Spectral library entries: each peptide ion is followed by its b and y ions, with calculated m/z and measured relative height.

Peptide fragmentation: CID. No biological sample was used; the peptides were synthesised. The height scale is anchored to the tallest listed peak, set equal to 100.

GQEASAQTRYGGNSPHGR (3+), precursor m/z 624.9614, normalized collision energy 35
{185.10, 1} = y3++
{186.09, 4} = b2
{232.14, 1} = y2
{233.63, 1} = y4++
{277.15, 1} = y5++
{315.13, 5} = b3
{334.17, 1} = y6++
{362.68, 1} = y7++
{369.20, 5} = y3
{386.17, 4} = b4
{391.19, 1} = y8++
{465.23, 2} = b9++
{466.25, 10} = y4
{473.20, 4} = b5
{544.24, 2} = b6
{546.76, 2} = b10++
{550.77, 9} = y10++
{553.28, 4} = y5
{575.27, 3} = b11++
{601.29, 23} = y11++
{603.78, 5} = b12++
{660.80, 2} = b13++
{665.32, 25} = y12++
{667.33, 2} = y6
{672.29, 2} = b7
{700.84, 35} = y13++
{704.32, 6} = b14++
{724.35, 3} = y7
{744.36, 95} = y14++
{752.84, 1} = b15++
{773.34, 1} = b8
{779.88, 100} = y15++
{781.37, 10} = y8
{849.88, 1} = b17++
{908.43, 1} = y17++
{929.44, 1} = b9
{944.43, 4} = y9
{1092.51, 1} = b10
{1100.53, 1} = y10
{1149.53, 1} = b11
{1206.55, 1} = b12
{1320.59, 1} = b13
{1407.62, 1} = b14

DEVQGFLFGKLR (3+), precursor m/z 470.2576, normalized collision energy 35
{175.12, 2} = y1
{208.65, 1} = y3++
{237.16, 1} = y4++
{245.08, 100} = b2
{288.20, 3} = y2
{310.70, 11} = y5++
{344.15, 27} = b3
{367.24, 24} = y6++
{416.30, 2} = y3
{440.77, 10} = y7++
{469.28, 1} = y8++
{472.20, 1} = b4
{473.32, 6} = y4
{529.23, 1} = b5
{533.31, 8} = y9++
{561.28, 1} = b10++
{617.83, 1} = b11++
{620.39, 19} = y5
{647.37, 5} = y11++
{676.29, 1} = b6
{733.47, 6} = y6
{789.38, 1} = b7
{880.54, 1} = y7
{936.45, 1} = b8
{937.56, 1} = y8
{993.47, 1} = b9

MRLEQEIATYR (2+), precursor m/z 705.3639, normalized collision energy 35
{288.15, 18} = b2
{312.18, 1} = y5++
{338.18, 10} = y2
{394.19, 2} = b6++
{401.23, 7} = b3
{439.23, 15} = y3
{450.73, 3} = b7++
{486.25, 3} = b8++
{505.25, 1} = y8++
{510.27, 35} = y4
{530.28, 59} = b4
{536.78, 3} = b9++
{618.31, 3} = b10++
{623.35, 85} = y5
{639.84, 13} = y10++
{658.33, 18} = b5
{752.39, 33} = y6
{787.38, 79} = b6
{880.45, 100} = y7
{900.46, 39} = b7
{971.50, 49} = b8
{1009.49, 43} = y8
{1072.55, 31} = b9
{1122.58, 86} = y9
{1235.61, 39} = b10
{1278.68, 1} = y10

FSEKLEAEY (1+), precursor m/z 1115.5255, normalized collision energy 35
{364.15, 2} = b3
{382.16, 1} = y3
{492.25, 7} = b4
{511.20, 1} = y4
{605.33, 22} = b5
{624.29, 1} = y5
{734.37, 36} = b6
{752.38, 11} = y6
{805.41, 47} = b7
{881.43, 6} = y7
{934.45, 100} = b8
{968.46, 2} = y8

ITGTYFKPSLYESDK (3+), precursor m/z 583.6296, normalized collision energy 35
{215.14, 5} = b2
{272.16, 1} = b3
{321.14, 1} = y5++
{349.17, 1} = y3
{373.21, 1} = b4
{377.68, 1} = y6++
{406.22, 1} = b7++
{469.73, 3} = y8++
{478.21, 1} = y4
{498.26, 1} = b9++
{533.77, 1} = y9++
{536.27, 1} = b5
{554.81, 1} = b10++
{607.31, 5} = y10++
{641.28, 1} = y5
{683.34, 1} = b6
{688.84, 10} = y11++
{700.86, 1} = b12++
{739.36, 3} = y12++
{744.37, 1} = b13++
{754.36, 1} = y6
{767.87, 100} = y13++
{801.89, 1} = b14++
{811.43, 1} = b7
{818.40, 30} = y14++
{841.39, 1} = y7
{908.49, 1} = b8
{938.45, 2} = y8
{1066.54, 1} = y9
{1108.60, 1} = b10
{1271.67, 1} = b11

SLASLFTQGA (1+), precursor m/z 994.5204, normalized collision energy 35
{359.19, 5} = b4
{376.18, 5} = y4
{472.28, 10} = b5
{523.25, 30} = y5
{619.34, 42} = b6
{636.34, 9} = y6
{720.39, 27} = b7
{723.37, 19} = y7
{794.40, 22} = y8
{848.45, 100} = b8
{905.47, 76} = b9
{907.49, 2} = y9

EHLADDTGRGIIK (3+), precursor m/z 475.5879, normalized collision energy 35
{134.06, 1} = b2++
{147.11, 3} = y1
{187.14, 1} = y3++
{190.60, 1} = b3++
{215.65, 1} = y4++
{226.12, 1} = b4++
{260.20, 2} = y2
{267.11, 6} = b2
{293.71, 1} = y5++
{322.22, 1} = y6++
{372.74, 91} = y7++
{373.28, 91} = y3
{380.19, 4} = b3
{391.67, 1} = b7++
{420.18, 1} = b8++
{430.25, 28} = y8++
{430.30, 28} = y4
{451.23, 1} = b4
{487.77, 17} = y9++
{498.23, 1} = b9++
{523.29, 76} = y10++
{526.74, 1} = b10++
{566.26, 2} = b5
{579.83, 100} = y11++
{583.28, 3} = b11++
{586.40, 1} = y5
{639.83, 4} = b12++
{643.42, 1} = y6
{648.36, 1} = y12++
{681.28, 7} = b6
{744.47, 1} = y7
{782.33, 1} = b7
{839.35, 1} = b8
{859.50, 1} = y8
{974.53, 1} = y9
{995.45, 1} = b9
{1045.56, 1} = y10
{1052.48, 1} = b10
{1165.56, 1} = b11

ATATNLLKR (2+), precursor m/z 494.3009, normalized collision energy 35
{173.09, 10} = b2
{175.12, 17} = y1
{244.13, 1} = b3
{265.19, 1} = y4++
{303.21, 16} = y2
{322.22, 6} = y5++
{345.18, 3} = b4
{372.74, 26} = y6++
{407.25, 1} = b8++
{408.26, 100} = y7++
{416.30, 26} = y3
{458.78, 59} = y8++
{459.22, 59} = b5
{529.38, 18} = y4
{572.30, 4} = b6
{643.42, 32} = y5
{685.39, 4} = b7
{744.47, 33} = y6
{813.48, 2} = b8
{815.51, 38} = y7
{916.56, 1} = y8

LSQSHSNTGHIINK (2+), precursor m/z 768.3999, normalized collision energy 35
{261.16, 22} = y2
{329.18, 2} = b3
{374.24, 37} = y3
{377.68, 1} = b7++
{416.21, 5} = b4
{487.32, 24} = y4
{525.24, 30} = b10++
{553.27, 21} = b5
{560.80, 14} = y10++
{581.78, 46} = b11++
{604.31, 20} = y11++
{624.38, 21} = y5
{638.33, 40} = b12++
{640.30, 15} = b6
{681.40, 26} = y6
{695.35, 100} = b13++
{711.86, 19} = y13++
{754.35, 14} = b7
{782.45, 15} = y7
{855.40, 13} = b8
{896.49, 24} = y8
{912.42, 12} = b9
{983.53, 63} = y9
{1049.48, 38} = b10
{1120.59, 27} = y10
{1162.56, 61} = b11
{1207.62, 22} = y11
{1275.64, 72} = b12
{1335.68, 1} = y12
{1389.69, 3} = b13
{1422.71, 1} = y13

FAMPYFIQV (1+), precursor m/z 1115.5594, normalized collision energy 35
{350.15, 1} = b3
{359.23, 1} = y3
{447.21, 1} = b4
{506.30, 3} = y4
{610.27, 10} = b5
{669.36, 1} = y5
{757.34, 30} = b6
{766.41, 70} = y6
{870.42, 100} = b7
{897.45, 26} = y7
{968.49, 1} = y8
{998.48, 51} = b8

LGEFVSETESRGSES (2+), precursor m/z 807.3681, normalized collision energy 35
{235.09, 1} = y2
{300.16, 5} = b3
{322.12, 1} = y3
{376.16, 1} = y7++
{379.15, 3} = y4
{447.22, 8} = b4
{491.21, 1} = y9++
{535.25, 9} = y5
{546.29, 17} = b5
{584.26, 1} = y11++
{618.30, 4} = b11++
{622.28, 24} = y6
{633.32, 4} = b6
{646.81, 5} = b12++
{657.79, 2} = y12++
{690.33, 12} = b13++
{722.32, 2} = y13++
{751.32, 17} = y7
{754.85, 56} = b14++
{762.37, 8} = b7
{852.37, 33} = y8
{863.41, 4} = b8
{981.41, 20} = y9
{992.46, 7} = b9
{1068.44, 100} = y10
{1079.49, 3} = b10
{1167.51, 21} = y11
{1235.59, 20} = b11
{1292.61, 5} = b12
{1314.58, 8} = y12
{1379.64, 11} = b13
{1443.62, 1} = y13
{1500.64, 1} = y14
{1508.69, 1} = b14

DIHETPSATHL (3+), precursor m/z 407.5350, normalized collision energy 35
{132.10, 5} = y1
{221.13, 3} = y4++
{229.12, 13} = b2
{248.11, 1} = b4++
{264.64, 1} = y5++
{269.16, 3} = y2
{298.64, 24} = b5++
{313.17, 100} = y6++
{347.16, 22} = b6++
{363.69, 58} = y7++
{370.21, 19} = y3
{390.68, 34} = b7++
{426.20, 11} = b8++
{428.21, 1} = y8++
{441.25, 34} = y4
{495.22, 12} = b4
{496.74, 9} = y9++
{528.28, 30} = y5
{545.25, 7} = b10++
{553.29, 4} = y10++
{596.27, 67} = b5
{625.33, 11} = y6
{693.32, 1} = b6
{726.38, 1} = y7
{780.35, 1} = b7
{851.39, 1} = b8
{952.44, 1} = b9